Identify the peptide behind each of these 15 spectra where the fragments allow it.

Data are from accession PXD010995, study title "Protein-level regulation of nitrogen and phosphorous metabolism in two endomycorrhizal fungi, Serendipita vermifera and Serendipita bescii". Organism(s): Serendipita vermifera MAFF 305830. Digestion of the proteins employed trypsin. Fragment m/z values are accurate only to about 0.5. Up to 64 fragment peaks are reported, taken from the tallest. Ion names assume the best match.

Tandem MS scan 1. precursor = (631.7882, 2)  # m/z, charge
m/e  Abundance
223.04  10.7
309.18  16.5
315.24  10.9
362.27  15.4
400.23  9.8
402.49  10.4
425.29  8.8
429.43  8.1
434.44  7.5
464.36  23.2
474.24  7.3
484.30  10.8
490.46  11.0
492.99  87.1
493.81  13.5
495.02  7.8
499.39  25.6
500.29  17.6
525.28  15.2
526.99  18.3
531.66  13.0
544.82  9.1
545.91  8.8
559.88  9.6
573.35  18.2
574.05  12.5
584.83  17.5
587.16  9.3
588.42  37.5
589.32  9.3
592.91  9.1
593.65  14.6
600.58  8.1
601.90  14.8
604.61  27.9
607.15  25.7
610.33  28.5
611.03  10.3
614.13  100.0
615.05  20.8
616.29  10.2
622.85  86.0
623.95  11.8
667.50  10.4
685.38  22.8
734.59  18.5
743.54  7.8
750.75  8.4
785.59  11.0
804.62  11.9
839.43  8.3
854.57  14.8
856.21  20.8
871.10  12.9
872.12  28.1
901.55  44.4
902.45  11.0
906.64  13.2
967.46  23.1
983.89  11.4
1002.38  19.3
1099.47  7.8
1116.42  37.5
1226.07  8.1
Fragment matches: 492.99 [y8^2]; 622.85 [prec-H2O^2]; 901.55 [b7]; 1116.42 [b9]; 499.39 [y4]; 685.38 [y5]; 1002.38 [b8]; 362.27 [y3]; 902.45 [b7 iso1]
ID: YDISVWDTNK with a sodium ion in place of a proton (+21.982 Da) (unlocalised) - good
Organism: Serendipita vermifera

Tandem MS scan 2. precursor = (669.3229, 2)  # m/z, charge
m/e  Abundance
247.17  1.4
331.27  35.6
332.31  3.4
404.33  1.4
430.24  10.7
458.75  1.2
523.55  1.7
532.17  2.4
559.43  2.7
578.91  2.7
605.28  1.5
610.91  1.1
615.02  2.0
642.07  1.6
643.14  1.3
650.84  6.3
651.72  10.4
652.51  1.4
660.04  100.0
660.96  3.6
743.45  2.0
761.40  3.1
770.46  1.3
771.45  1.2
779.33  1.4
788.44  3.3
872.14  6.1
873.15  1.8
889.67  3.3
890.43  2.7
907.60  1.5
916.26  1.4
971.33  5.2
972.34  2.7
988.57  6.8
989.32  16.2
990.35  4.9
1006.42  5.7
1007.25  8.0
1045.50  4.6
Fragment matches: no assignments
ID: unknown

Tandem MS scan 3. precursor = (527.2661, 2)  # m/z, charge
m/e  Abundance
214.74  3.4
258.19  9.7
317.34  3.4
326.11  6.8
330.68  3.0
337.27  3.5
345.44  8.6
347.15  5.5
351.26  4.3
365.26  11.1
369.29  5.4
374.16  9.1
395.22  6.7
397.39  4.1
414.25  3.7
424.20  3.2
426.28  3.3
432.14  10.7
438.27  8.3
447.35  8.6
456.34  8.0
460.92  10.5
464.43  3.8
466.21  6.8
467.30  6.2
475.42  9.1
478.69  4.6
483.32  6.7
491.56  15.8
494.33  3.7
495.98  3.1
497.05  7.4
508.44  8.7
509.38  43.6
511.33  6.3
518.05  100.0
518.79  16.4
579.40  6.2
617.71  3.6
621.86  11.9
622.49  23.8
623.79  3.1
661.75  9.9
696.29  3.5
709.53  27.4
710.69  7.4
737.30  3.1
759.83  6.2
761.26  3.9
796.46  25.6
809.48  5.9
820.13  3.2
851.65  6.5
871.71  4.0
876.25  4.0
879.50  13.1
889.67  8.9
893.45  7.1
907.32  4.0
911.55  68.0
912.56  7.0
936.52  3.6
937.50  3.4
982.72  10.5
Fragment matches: 518.05 [prec-H2O^2]; 911.55 [y9]; 709.53 [y7]; 796.46 [y8]; 622.49 [y6]; 879.50 [a10]; 432.14 [b5]; 982.72 [y10]; 258.19 [b3]; 374.16 [y4]; 475.42 [y5]; 345.44 [b4]; 447.35 [y9-H2O^2]; 456.34 [y9^2]; 710.69 [y7 iso1]; 893.45 [y9-H2O]; 912.56 [y9 iso1]; 579.40 [b6]; 414.25 [b5-H2O]; 737.30 [b8]
ID: AADSSFTGGLK - firm
PTMs: none | Organism: Serendipita vermifera | Cleavage: one end was not made by the enzyme | Order not fixed by the main ion series: G9-K11

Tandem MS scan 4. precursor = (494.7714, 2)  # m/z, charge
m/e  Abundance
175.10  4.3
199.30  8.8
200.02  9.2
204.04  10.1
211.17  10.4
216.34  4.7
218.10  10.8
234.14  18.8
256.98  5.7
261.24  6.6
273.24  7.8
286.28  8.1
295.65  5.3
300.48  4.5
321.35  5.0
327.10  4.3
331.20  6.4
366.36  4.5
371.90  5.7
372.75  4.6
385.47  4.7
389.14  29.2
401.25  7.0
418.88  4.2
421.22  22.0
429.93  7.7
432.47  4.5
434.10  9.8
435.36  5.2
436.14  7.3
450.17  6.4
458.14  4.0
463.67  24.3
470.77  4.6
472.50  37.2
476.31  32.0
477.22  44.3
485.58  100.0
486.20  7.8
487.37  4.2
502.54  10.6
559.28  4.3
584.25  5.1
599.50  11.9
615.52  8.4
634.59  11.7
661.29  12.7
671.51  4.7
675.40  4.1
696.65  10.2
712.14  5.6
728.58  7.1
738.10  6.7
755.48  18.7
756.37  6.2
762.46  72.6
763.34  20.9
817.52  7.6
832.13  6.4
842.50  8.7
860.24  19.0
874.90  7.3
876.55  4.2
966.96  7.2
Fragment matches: 485.58 [prec-H2O^2]; 762.46 [y6]; 763.34 [y6 iso1]; 234.14 [y2]; 755.48 [b6]; 661.29 [y5]; 199.30 [a2]; 842.50 [b7]; 331.20 [y5^2]; 756.37 [b6 iso1]
ID: LLTYLESK with a sodium ion in place of a proton (+21.982 Da); the site is not settled - good
Organism: Serendipita vermifera

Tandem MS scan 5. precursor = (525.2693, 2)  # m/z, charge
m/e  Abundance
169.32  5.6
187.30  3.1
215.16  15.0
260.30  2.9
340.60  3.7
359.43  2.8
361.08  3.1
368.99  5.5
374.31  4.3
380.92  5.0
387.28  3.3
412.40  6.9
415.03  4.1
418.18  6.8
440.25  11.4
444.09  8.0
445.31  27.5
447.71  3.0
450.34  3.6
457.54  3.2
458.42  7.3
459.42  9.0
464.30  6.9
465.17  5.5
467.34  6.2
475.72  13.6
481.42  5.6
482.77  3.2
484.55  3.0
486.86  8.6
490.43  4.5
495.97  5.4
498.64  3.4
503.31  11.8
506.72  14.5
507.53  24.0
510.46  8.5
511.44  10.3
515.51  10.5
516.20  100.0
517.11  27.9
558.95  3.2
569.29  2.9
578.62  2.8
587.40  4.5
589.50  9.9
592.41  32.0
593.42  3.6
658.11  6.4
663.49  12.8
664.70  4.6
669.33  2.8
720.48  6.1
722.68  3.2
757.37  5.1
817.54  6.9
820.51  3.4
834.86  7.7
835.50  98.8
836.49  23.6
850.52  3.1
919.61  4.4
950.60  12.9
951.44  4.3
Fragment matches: 516.20 [prec-H2O^2]; 835.50 [y8]; 592.41 [y5]; 445.31 [y4]; 836.49 [y8 iso1]; 215.16 [b2]; 475.72 [y9^2]; 950.60 [y9]; 663.49 [y6]; 440.25 [b5-H2O]; 720.48 [y7]; 587.40 [b6-H2O]; 951.44 [y9 iso1]; 374.31 [y3]; 593.42 [y5 iso1]; 387.28 [b4]; 260.30 [y2]
ID: VDN[Deamidated]GAFANLK - firm
PTMs: deamidation on N3 | Order not fixed by the main ion series: L9-K10

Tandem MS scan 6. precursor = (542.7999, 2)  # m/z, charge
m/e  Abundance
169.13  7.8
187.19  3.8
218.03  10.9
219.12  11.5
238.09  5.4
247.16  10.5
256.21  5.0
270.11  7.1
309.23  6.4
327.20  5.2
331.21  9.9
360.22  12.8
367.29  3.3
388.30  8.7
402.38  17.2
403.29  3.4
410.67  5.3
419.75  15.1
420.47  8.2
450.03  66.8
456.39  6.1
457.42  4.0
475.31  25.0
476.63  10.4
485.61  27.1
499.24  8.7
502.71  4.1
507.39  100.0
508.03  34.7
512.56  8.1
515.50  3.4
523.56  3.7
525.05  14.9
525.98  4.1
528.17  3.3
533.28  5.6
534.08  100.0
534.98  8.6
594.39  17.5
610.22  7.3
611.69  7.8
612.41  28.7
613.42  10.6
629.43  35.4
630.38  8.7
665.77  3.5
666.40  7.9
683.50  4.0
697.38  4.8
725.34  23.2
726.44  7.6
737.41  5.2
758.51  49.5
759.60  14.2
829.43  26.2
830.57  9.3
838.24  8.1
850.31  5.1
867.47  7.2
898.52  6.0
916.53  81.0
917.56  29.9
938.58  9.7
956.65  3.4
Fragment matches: 507.39 [y10^2]; 534.08 [prec-H2O^2]; 916.53 [y9]; 758.51 [y7]; 629.43 [y6]; 917.56 [y9 iso1]; 612.41 [y6-NH3]; 829.43 [y8]; 402.38 [y4]; 759.60 [y7 iso1]; 218.03 [y2]; 613.42 [y6-NH3 iso1]; 331.21 [y3]; 938.58 [b10]; 830.57 [y8 iso1]; 630.38 [y6 iso1]; 666.40 [b7-NH3]; 169.13 [b2]; 867.47 [b9]; 309.23 [b4-H2O]; 456.39 [b5]; 898.52 [y9-H2O]; 238.09 [b3-H2O]; 737.41 [b8-NH3]; 327.20 [b4]; 850.31 [b9-NH3]; 256.21 [b3]; 683.50 [b7]; 403.29 [y4 iso1]; 515.50 [y5]
ID: APSAENIALAK - good
PTMs: none | Cleavage: one end was not made by the enzyme | Order not fixed by the main ion series: none

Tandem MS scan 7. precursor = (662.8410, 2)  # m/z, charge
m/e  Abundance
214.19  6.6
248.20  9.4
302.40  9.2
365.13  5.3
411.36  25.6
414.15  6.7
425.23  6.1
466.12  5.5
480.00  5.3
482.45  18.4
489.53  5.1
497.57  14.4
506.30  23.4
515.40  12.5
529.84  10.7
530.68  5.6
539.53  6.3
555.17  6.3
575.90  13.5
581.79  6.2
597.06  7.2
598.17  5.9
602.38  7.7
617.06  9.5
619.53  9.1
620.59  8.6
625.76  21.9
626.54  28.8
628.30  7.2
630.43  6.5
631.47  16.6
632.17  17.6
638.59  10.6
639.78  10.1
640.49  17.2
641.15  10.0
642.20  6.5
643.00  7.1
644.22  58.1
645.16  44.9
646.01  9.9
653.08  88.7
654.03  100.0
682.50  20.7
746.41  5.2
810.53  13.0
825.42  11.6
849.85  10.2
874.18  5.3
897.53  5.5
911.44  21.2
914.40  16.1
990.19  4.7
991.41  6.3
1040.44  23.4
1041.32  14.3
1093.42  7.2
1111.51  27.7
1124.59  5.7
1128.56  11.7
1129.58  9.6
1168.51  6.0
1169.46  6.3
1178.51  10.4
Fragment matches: 654.03 [prec-H2O^2]; 1111.51 [y10]; 411.36 [y3]; 1040.44 [y9]; 911.44 [y8]; 682.50 [y6]; 482.45 [y4]; 914.40 [b9]; 1041.32 [y9 iso1]; 810.53 [y7]; 515.40 [b5]; 825.42 [b8-H2O]; 1178.51 [b11]; 248.20 [y2]; 414.15 [b4]; 214.19 [b2]; 1168.51 [y11]; 897.53 [b9-NH3]
ID: [Carbamidomethyl]-VGAETQSIAYTK - good
PTMs: carbamidomethylation on the N-terminus | Organism: Serendipita vermifera | Order not fixed by the main ion series: S7-I8

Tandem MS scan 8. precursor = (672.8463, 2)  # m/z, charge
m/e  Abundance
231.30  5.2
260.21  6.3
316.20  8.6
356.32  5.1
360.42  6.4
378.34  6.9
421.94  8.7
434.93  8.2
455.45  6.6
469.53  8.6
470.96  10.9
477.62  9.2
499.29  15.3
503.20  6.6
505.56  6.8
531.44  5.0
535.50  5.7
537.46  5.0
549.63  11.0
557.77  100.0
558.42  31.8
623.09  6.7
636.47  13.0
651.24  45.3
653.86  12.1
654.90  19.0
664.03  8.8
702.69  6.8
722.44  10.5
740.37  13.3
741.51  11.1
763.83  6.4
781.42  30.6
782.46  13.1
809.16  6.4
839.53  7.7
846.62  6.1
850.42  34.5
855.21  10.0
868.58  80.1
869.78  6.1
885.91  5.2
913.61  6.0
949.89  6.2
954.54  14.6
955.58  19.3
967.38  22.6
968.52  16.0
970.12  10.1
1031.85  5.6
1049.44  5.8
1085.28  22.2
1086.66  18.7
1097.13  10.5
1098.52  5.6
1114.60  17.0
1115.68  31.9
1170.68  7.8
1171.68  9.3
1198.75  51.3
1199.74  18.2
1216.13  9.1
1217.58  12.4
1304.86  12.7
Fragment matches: no assignments
ID: no peptide assigned

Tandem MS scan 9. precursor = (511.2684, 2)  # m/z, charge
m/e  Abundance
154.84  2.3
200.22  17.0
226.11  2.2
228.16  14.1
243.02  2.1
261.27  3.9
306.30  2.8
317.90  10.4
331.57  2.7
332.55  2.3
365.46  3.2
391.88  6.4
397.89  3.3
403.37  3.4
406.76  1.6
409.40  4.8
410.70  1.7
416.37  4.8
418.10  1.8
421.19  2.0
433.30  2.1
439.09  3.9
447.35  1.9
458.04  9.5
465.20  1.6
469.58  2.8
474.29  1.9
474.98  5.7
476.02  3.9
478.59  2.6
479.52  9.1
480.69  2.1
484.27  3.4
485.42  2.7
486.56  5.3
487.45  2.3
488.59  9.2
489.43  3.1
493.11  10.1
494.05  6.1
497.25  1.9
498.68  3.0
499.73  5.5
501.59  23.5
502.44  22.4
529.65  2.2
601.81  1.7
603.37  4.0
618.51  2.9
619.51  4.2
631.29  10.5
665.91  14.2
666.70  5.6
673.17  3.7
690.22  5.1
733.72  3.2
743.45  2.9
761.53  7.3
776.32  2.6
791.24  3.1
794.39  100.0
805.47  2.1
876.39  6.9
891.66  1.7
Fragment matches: 794.39 [y7]; 200.22 [a2]; 228.16 [b2]; 631.29 [y6]; 761.53 [b7]; 619.51 [b5]; 261.27 [y2]; 403.37 [y4]; 743.45 [b7-H2O]
ID: [Carbamidomethyl]-AVYEVAANK - fair

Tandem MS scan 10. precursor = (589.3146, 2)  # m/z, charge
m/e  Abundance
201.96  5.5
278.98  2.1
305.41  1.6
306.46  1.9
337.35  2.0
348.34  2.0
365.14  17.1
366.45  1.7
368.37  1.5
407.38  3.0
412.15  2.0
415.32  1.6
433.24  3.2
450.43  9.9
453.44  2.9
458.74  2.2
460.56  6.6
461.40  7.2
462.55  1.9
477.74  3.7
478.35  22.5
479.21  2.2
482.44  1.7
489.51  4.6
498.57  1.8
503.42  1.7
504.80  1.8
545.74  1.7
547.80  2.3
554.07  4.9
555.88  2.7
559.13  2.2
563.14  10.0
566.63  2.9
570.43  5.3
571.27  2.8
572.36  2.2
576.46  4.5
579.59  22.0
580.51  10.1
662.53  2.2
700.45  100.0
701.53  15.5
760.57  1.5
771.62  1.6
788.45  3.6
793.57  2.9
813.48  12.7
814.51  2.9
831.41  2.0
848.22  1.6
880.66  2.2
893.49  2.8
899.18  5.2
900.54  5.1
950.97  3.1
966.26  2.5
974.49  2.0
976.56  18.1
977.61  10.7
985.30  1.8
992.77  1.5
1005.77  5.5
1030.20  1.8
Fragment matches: 700.45 [y7]; 478.35 [b4]; 976.56 [y9]; 365.14 [b3]; 701.53 [y7 iso1]; 813.48 [y8]; 977.61 [y9 iso1]; 450.43 [a4]; 461.40 [b4-NH3]; 201.96 [b2]; 407.38 [y8^2]; 814.51 [y8 iso1]; 479.21 [b4 iso1]; 462.55 [b4-NH3 iso1]
ID: SNYIPNAITGK - firm
PTMs: none | Organism: Serendipita vermifera | Cleavage: one end was not made by the enzyme | Order not fixed by the main ion series: S1-N2, P5-K11

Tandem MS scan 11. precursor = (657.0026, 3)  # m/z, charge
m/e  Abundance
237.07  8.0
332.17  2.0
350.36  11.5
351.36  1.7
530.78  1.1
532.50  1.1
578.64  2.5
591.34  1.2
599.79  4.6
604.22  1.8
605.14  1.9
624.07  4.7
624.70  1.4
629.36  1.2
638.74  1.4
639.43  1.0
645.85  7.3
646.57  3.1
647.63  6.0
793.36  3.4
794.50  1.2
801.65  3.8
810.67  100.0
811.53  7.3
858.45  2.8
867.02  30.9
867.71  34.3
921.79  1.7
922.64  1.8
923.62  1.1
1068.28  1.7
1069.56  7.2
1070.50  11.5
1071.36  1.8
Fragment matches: 810.67 [y15^2]; 867.02 [y16^2]; 350.36 [b3]; 237.07 [b2]; 624.07 [y17^3]; 801.65 [y15-H2O^2]; 793.36 [b7-H2O]; 646.57 [b13-H2O^2]; 351.36 [b3 iso1]; 794.50 [b7-H2O iso1]
ID: VHLPVDQGGVLATENQNR with a sodium ion in place of a proton (+21.982 Da) (unlocalised) - tentative

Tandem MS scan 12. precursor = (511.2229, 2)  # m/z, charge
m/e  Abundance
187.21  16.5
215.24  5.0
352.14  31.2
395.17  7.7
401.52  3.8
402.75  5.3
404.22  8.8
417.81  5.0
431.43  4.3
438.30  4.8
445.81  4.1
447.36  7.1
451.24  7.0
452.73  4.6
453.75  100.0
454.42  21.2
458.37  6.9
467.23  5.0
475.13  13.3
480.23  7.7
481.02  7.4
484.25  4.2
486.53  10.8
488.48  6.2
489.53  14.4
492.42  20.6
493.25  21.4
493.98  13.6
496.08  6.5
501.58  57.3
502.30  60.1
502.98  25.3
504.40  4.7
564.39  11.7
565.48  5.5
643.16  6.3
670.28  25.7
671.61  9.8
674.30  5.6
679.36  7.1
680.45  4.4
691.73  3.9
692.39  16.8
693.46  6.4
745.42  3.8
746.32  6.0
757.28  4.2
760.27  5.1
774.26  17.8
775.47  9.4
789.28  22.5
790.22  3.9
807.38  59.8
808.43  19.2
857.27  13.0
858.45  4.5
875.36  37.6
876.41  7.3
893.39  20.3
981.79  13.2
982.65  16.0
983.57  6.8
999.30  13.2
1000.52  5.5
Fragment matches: no assignments
ID: not identified

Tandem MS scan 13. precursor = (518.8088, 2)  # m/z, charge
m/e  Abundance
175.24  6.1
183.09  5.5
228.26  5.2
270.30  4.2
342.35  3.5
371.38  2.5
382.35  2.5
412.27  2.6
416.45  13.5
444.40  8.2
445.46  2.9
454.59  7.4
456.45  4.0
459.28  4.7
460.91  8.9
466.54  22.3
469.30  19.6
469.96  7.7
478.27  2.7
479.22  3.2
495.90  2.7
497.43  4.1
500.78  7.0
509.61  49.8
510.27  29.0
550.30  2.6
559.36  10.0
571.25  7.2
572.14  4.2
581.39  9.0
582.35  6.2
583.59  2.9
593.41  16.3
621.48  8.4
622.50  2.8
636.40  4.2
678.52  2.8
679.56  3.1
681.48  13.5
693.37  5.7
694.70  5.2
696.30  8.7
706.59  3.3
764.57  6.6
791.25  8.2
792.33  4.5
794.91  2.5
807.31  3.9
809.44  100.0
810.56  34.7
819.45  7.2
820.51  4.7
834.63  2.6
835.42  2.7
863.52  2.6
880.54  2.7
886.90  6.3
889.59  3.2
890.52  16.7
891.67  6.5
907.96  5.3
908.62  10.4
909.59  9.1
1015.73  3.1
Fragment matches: 809.44 [y7]; 509.61 [prec-H2O^2]; 810.56 [y7 iso1]; 469.30 [y8^2]; 890.52 [b8]; 593.41 [b5]; 581.39 [y5]; 696.30 [y6]; 444.40 [y4]; 819.45 [b7]; 891.67 [b8 iso1]; 228.26 [b2]; 820.51 [b7 iso1]; 456.45 [b4]; 445.46 [y4 iso1]
ID: VKIDDLIAK + a sodium ion in place of a proton (+21.982 Da) (site open) - good
Organism: Serendipita vermifera

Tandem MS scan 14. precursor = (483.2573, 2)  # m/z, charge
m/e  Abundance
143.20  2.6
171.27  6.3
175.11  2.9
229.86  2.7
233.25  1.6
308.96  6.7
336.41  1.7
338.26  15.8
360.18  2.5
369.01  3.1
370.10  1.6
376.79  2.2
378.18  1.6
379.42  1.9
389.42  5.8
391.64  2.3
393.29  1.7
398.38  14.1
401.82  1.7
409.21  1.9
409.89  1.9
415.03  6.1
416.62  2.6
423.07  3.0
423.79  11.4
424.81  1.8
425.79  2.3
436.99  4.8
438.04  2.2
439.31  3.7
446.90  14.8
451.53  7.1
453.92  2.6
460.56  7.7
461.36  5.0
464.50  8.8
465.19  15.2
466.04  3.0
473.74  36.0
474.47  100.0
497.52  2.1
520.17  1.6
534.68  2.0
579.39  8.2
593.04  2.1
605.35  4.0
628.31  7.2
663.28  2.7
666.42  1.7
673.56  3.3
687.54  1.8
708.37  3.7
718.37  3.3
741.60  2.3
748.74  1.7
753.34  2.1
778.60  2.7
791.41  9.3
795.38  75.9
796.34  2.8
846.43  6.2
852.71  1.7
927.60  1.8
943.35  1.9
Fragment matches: 474.47 [prec-H2O^2]; 795.38 [y6]; 338.26 [y2]; 398.38 [y6^2]; 791.41 [b7]; 579.39 [y4]; 628.31 [b6]; 171.27 [b2]; 708.37 [y5]; 175.11 [y1]; 796.34 [y6 iso1]; 143.20 [a2]
ID: AVSEQLYR - firm
PTMs: none | Organism: Serendipita vermifera | Cleavage: one end was not made by the enzyme | Order not fixed by the main ion series: A1-V2, Q5-L6

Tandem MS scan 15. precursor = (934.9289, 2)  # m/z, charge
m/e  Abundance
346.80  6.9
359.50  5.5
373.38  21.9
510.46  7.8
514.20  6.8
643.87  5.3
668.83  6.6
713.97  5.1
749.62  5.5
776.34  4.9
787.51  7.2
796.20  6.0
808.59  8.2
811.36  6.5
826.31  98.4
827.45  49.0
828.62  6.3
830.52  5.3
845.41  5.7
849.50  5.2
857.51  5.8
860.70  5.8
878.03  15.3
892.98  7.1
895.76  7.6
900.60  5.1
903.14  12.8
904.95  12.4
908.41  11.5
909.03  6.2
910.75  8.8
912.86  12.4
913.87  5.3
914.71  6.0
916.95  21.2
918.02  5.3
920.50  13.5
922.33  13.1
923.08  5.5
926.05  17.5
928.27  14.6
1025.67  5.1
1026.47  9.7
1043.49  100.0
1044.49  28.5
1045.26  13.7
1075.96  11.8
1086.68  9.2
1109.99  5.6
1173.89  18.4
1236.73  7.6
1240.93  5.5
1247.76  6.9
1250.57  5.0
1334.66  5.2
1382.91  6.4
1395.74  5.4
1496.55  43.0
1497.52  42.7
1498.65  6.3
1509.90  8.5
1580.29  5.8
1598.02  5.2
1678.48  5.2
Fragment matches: 1043.49 [b9]; 826.31 [y8]; 827.45 [y8 iso1]; 1496.55 [b14]; 1497.52 [b14 iso1]; 1044.49 [b9 iso1]; 373.38 [y3 or a3]; 926.05 [prec-H2O^2]; 928.27 [b8]
ID: LTWGVSFDDGPSPDTPR + a sodium ion in place of a proton (+21.982 Da) (site open) - tentative